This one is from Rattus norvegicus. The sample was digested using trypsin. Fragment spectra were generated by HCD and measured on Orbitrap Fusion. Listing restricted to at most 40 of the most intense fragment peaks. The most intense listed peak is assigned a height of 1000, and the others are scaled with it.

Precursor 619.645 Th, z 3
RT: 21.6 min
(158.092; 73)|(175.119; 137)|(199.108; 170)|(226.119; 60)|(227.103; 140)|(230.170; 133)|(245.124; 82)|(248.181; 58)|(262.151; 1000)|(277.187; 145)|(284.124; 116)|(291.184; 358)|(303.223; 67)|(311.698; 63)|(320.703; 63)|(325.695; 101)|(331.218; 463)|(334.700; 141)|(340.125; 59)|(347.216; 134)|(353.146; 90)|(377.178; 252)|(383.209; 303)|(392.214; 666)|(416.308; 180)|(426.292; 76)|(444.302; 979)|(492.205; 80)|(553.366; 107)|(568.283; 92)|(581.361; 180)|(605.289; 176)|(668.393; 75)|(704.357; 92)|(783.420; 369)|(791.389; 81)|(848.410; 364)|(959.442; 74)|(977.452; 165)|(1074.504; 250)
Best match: [TMT6plex]-TLHSDPEGSVIDDSR [very strong, 99%]
Modifications: a TMT 6/10/11-plex tag on the N-terminus
Share of listed intensity explained: 93%
Protein: AH receptor-interacting protein (Aip, Q5FWY5)
Residues: 40-54
Taxon: Rattus norvegicus
Measured neutral mass: 1855.913 Da
Order not shown by the fragments: none
Fragment matches: 262.15 is y2 | 444.30 is b2 | 392.21 is b5++ | 331.22 is b1 | 783.42 is b5 | 848.41 is y8 | 291.18 is b3++ | 383.21 is b5-H2O++ | 377.18 is y3 | 1074.50 is y10 | 581.36 is b3 | 416.31 is a2 | 605.29 is y5 | 199.11 is int(PE-CO) | 977.45 is y9 | 334.70 is b4++ | 227.10 is int(PE) | 175.12 is y1 | 230.17 is cleaved tag | 284.12 is int(PEG) | 553.37 is a3 | 325.70 is b4-H2O++ | 704.36 is y6 | 568.28 is b9-H2O++ | 245.12 is y2-NH3 | 791.39 is y7 | 492.21 is y4 | 426.29 is b2-H2O | 668.39 is b4 | 959.44 is y9-H2O | 158.09 is y1-NH3 | 303.22 is a1 | 340.13 is int(HSD)